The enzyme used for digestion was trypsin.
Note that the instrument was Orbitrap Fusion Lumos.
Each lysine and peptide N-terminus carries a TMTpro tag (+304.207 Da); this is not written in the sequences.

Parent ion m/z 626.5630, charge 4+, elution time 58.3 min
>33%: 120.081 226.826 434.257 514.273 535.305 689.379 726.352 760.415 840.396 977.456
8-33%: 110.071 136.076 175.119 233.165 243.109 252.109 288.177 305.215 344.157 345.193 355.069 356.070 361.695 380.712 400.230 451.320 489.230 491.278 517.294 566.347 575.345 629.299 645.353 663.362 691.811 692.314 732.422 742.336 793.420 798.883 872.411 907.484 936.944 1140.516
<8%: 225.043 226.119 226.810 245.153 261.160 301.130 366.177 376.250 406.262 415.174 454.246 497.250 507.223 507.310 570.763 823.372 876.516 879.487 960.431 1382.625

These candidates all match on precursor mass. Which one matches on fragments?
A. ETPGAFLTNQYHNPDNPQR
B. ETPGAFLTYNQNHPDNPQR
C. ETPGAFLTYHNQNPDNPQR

A - ETPGAFLTNQYHNPDNPQR.

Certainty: 0.99
Ion assignments:
y1+ +R	175.119
y3+ +PQ	400.230
y4+ +N	514.273
y5+ +D	629.299
y6+ +P	726.352
y7+ +N	840.396
y8+ +H	977.456
y8++	489.230
y9+ +Y	1140.516
y9++	570.763
y11+ +NQ	1382.625
y11++	691.811
y12++ +T	742.336
y13++ +L	798.883
y14++ +F	872.411
b1+ +E	434.257
b2+ +T	535.305
b4+ +PG	689.379
b5+ +A	760.415
b6+ +F	907.484
y4-NH3+	497.250
y7-NH3+	823.372
y8-NH3+	960.431
b2-H2O+	517.294
a1+	406.262
a2+	507.310
a5+	732.422
a6+	879.487
int PQ	226.119
int FL-CO	233.165
int NQ	243.109
int HN	252.109
int FL	261.160
int YH	301.130
int TNQ	344.157
int YHN	415.174
int TNQY	507.223
H immonium	110.071
F immonium	120.081
Y immonium	136.076
whole tag	305.215
y11++ M+1	692.314